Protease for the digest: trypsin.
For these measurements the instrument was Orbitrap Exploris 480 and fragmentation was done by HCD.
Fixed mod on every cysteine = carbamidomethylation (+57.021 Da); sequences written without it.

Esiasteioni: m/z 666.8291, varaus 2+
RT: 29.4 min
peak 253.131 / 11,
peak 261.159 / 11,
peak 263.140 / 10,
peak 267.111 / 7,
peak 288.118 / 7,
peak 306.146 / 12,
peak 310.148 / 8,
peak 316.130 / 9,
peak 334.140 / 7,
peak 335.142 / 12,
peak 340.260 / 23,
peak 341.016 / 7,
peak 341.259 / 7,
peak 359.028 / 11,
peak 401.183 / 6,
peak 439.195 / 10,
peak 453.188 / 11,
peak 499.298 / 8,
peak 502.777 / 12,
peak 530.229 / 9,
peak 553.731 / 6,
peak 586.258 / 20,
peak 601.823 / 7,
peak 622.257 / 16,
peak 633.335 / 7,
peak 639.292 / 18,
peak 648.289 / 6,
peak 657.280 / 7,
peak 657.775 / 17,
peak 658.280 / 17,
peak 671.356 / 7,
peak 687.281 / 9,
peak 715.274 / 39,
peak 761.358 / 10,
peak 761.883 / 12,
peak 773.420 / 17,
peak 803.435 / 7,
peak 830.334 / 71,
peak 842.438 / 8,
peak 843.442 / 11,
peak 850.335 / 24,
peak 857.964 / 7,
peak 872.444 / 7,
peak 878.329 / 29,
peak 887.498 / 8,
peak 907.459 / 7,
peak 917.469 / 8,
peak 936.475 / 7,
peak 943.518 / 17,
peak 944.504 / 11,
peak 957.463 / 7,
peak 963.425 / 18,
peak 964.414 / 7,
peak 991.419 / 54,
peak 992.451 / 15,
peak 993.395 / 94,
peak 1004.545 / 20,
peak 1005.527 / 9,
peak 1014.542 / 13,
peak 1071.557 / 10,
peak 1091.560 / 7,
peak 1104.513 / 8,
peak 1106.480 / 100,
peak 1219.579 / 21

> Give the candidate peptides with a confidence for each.
ILLYDEFEGHP
ID confidence: 0.99

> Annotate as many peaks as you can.
y2	253.131
y3	310.148
internal FEG-H2O	316.130
internal FEG	334.140
b3	340.260
y4	439.195
y5	586.258
y7	830.334
y8	993.395
y9	1106.480
y10	1219.579

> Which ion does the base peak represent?
The peak at m/z 1106.480 is y9: the last 9 residues (LYDEFEGHP), charge 1+.

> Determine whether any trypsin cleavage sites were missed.
None.

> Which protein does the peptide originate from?
NADH-quinone oxidoreductase subunit C (nuoC, Q1D8S6), residues 114 to 124.